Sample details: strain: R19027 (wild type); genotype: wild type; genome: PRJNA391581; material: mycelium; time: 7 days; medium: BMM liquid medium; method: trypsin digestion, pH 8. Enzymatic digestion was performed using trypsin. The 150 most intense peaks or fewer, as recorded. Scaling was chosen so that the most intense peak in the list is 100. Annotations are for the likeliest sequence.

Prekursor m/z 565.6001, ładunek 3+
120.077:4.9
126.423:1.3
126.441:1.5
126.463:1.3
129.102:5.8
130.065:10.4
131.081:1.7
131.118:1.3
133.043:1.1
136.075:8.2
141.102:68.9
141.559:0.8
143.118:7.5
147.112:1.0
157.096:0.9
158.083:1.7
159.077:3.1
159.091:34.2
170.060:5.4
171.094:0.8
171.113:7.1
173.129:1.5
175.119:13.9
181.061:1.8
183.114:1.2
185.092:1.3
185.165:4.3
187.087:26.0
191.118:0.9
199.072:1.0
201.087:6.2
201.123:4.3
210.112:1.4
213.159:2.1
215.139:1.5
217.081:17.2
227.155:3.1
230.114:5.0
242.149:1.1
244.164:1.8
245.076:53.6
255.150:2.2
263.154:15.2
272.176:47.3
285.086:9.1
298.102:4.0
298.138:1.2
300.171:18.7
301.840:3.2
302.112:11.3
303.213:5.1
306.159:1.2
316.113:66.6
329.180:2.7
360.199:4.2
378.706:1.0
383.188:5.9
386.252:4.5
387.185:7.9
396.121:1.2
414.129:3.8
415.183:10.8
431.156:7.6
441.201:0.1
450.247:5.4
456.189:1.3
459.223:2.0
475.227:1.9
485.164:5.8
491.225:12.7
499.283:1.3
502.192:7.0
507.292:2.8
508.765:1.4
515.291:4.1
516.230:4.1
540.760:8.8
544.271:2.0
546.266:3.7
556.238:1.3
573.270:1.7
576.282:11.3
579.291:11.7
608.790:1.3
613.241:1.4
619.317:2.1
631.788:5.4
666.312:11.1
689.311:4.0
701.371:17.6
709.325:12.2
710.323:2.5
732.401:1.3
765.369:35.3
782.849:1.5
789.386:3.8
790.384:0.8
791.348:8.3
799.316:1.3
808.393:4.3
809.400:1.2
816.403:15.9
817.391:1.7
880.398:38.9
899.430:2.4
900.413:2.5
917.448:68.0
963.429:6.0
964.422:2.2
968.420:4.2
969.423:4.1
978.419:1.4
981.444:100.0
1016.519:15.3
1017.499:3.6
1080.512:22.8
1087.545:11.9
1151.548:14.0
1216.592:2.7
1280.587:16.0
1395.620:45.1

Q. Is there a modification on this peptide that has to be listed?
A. Yes - oxidation on M11.

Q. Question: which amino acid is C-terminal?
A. Residue: arginine (R).

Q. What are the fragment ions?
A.
| m/z | ion |
|---|---|
| 175.119 | y1 |
| 303.213 | y2 |
| 450.247 | y3 |
| 579.291 | y4 |
| 765.369 | y5 |
| 383.188 | y5^2 |
| 880.398 | y6 |
| 981.444 | y7 |
| 491.225 | y7^2 |
| 1080.512 | y8 |
| 540.760 | y8^2 |
| 1151.548 | y9 |
| 576.282 | y9^2 |
| 1280.587 | y10 |
| 1395.620 | y11 |
| 791.348 | y12^2 |
| 300.171 | b2 |
| 386.252 | y3-CH4SO |
| 515.291 | y4-CH4SO |
| 701.371 | y5-CH4SO |
| 816.403 | y6-CH4SO |
| 917.448 | y7-CH4SO |
| 963.429 | y7-H2O |
| 1016.519 | y8-CH4SO |
| 1087.545 | y9-CH4SO |
| 1216.592 | y10-CH4SO |
| 631.788 | y10-H2O^2 |
| 689.311 | y11-H2O^2 |
| 272.176 | a2 |
| 143.118 | AV-CO internal |
| 171.113 | AV internal |
| 173.129 | VT-CO internal |
| 183.114 | VT-H2O internal |
| 199.072 | TD-H2O internal |
| 201.087 | EA internal |
| 201.123 | VT internal |
| 217.081 | TD internal |
| 245.076 | DE internal |
| 298.102 | DEA-H2O internal |
| 302.112 | WD internal |
| 316.113 | DEA internal |
| 387.185 | AVTD internal |
| 415.183 | DEAV internal |
| 431.156 | WDE internal |
| 502.192 | WDEA internal |
| 159.091 | imm. W |

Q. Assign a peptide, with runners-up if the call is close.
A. LWDEAVTDWEM[Oxidation]KR (near certain)
Another precursor seems to contribute: SAAVVANIC[Carbamidomethyl]VYADQGR (3+), giving b2 159.077, b3 230.114, b4 329.180, y3 360.199, y4 475.227, b6 499.283, y6 709.325, y7 808.393, y8 968.420